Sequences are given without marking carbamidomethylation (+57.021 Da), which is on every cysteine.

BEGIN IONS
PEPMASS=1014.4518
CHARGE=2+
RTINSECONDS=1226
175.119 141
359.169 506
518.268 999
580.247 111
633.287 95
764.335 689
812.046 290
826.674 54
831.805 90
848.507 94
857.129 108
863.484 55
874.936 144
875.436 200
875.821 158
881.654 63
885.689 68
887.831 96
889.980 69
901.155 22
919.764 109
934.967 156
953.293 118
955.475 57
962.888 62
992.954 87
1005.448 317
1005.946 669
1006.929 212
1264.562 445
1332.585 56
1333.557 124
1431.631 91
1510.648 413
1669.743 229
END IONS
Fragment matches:
- y1 +R, 175.119
- y4 +QNT, 518.268
- y5 +D, 633.287
- y6 +M, 764.335
- y12, 1332.585
- y13 +V, 1431.631
- y15 +HT, 1669.743
- b3 +SRD, 359.169
- b9, 955.475
- b12 +HGD, 1264.562
- b14 +MD, 1510.648
- b5-NH3, 580.247
- prec-H2O(2+), 1005.448
- prec-NH3(2+), 1005.946
Possible peptides:
#1 SRDHTVSATHGDMDQNTR, probability 0.90
PTMs: none
Monoisotopic mass: 2026.8875 Da
Error: +0.8 ppm
Neutral mass: 2026.889 Da
Order not fixed by the main ion series: S1-D3, H4-T5, S7-T9, H10-D12, Q15-T17

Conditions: The sample was sourced from Arabidopsis thaliana. The study sought candidate interactors of post-Golgi Rab GTPases in Arabidopsis roots. GFP-tagged RAB-A5c, RAB-A2a and RAB-G3f were pulled down with anti-GFP beads from crosslinked microsomes, with untagged wild-type Col-0 plants as control, about three replicates per line. Interactor lists were ranked by comparing the proteomes. Sample conditions: strain: Col-0; material: roots; treatment: naphthyl acetic acid; dose: 5 µM; time: 3 days after treatment (17 days growth); medium: 0.3x Murashige and Skoog, 1% sucrose, liquid; extract: anti-GFP co-immunoprecipitation of crosslinked microsomes. The proteins underwent trypsin digestion. MS instrument: Q Exactive.